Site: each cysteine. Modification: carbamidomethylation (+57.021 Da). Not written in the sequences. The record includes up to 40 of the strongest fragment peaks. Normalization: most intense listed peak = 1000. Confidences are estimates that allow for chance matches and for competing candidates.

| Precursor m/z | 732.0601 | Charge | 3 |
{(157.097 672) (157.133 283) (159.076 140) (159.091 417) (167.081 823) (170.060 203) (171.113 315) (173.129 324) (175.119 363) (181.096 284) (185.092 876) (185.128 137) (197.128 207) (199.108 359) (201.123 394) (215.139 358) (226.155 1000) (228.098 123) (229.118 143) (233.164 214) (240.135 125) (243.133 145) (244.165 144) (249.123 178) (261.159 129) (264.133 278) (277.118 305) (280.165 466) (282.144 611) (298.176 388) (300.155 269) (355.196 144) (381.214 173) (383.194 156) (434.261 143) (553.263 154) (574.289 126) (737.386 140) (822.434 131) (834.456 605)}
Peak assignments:
- 157.097: a2
- 167.081: b2-H2O
- 185.092: b2
- 280.165: b3-H2O
- 282.144: int PTT-H2O
- 298.176: b3
- 300.155: int PTT
- 434.261: y4
- 553.263: int LFEY
- 574.289: b5
- 834.456: y8
Assignment: PSLFEYPKPTTVPTTTSTVK - 0.90
Chemical formula: C101H160N22O32; Calculated monoisotopic mass: 2193.1569 Da; Precursor error: +0.7 ppm; Intensity explained: 41%; Bond coverage: 5 of 19; Order not shown by the fragments: P1-S2, F4-E5, Y6-V12, P13-T16, S17-K20

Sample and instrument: Digestion was done with trypsin. Spectra were acquired by HCD fragmentation.